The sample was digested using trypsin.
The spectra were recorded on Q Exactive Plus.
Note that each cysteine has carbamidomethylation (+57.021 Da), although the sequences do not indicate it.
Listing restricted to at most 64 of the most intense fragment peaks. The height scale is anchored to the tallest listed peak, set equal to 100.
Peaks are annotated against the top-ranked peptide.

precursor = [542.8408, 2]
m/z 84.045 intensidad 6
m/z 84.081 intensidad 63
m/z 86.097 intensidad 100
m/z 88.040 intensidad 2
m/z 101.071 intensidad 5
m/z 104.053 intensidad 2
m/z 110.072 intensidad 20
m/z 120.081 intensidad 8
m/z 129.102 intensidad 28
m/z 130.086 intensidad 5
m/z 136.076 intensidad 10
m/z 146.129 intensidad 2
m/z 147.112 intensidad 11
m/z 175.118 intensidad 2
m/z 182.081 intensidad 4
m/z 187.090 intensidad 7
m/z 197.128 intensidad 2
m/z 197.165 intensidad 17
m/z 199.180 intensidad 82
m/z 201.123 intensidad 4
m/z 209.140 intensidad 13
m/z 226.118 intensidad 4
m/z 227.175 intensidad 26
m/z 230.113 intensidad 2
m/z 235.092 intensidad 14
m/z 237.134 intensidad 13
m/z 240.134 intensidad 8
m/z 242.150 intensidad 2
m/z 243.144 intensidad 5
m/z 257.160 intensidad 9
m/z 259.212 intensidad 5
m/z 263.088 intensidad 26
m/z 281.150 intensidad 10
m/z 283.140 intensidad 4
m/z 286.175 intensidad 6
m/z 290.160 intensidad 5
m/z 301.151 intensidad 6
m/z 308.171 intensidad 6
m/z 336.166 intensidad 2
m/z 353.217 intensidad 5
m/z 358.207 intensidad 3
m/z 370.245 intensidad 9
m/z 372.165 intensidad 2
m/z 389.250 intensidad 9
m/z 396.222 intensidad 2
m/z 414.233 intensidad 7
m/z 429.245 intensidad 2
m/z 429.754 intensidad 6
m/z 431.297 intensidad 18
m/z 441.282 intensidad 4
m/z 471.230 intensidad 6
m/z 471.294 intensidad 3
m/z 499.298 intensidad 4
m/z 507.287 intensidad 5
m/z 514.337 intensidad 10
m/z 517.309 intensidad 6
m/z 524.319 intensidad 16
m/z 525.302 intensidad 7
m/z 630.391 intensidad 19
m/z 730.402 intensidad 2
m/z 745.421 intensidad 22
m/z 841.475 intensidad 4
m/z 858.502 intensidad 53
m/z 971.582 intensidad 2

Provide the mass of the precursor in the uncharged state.
1083.667 Da [(m/z − 1.00728) × 2].

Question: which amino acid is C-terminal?
It is lysine (K).

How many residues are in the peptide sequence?
9 residues.

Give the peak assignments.
86.097 [immonium L/I], 199.180 [a2+], 84.081 [immonium K-NH3], 858.502 [y7+], 129.102 [y1-H2O+], 227.175 [b2+], 745.421 [y6+], 630.391 [y5+], 147.112 [y1+], 389.250 [y3+], 84.045 [immonium Q-NH3], 429.754 [y7++], 517.309 [y4+], 243.144 [internal NK], 130.086 [y1-NH3+], 101.071 [immonium Q], 841.475 [y7-NH3+], 499.298 [y4-H2O+], 971.582 [y8+], 88.040 [immonium D], 242.150 [internal IQ]

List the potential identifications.
LILDIQNKK
ID confidence: almost certain, 99%

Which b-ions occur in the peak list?
b2.